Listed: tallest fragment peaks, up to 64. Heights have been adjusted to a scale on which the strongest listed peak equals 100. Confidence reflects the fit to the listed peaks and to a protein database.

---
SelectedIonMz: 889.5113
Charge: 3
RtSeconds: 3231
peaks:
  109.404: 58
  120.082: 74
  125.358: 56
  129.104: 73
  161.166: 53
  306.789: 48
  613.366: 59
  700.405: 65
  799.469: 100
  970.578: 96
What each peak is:
mz,ion
613.366,y5+
799.469,y7+
700.405,b6+
Sequence: MLKDVLSPALIQSMVAGLSVPDLIR [low]
Neutral mass: 2665.512 Da

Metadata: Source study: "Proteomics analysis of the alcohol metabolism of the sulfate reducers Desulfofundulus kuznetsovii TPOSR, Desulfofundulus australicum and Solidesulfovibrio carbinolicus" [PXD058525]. The protease here was trypsin. Instrument: Orbitrap Exploris 480; fragmentation: HCD.